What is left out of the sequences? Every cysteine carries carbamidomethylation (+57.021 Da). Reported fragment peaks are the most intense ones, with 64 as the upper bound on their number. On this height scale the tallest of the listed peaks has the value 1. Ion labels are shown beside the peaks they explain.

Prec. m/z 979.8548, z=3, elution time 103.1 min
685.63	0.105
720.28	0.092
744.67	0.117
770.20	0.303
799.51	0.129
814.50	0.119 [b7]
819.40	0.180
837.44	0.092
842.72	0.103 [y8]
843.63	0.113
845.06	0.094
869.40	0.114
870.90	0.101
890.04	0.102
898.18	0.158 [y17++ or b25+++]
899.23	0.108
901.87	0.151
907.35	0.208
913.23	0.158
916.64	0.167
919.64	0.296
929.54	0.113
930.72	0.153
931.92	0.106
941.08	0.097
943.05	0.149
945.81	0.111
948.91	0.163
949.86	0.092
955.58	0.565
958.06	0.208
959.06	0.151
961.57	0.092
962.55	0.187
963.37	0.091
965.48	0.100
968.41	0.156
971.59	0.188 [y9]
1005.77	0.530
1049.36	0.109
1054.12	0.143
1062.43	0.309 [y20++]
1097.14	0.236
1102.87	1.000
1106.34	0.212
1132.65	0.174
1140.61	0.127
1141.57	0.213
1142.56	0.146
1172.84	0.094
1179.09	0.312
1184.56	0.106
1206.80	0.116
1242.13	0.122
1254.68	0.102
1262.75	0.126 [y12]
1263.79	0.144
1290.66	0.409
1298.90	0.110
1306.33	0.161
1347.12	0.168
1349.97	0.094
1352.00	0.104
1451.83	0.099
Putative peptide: ISQKDIEQSIKSETSGSFEDALLAIVK as its M+1 isotope, 80%
Neutral mass: 2936.543 Da (M+1 peak)

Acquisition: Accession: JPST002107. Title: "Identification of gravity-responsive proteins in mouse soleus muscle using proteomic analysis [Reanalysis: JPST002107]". The sample was prepared from Mus musculus. The digestion used trypsin. Which instrument and fragmentation? LTQ Orbitrap Elite and CID. The fragment scans are low resolution (about ±0.5 m/z).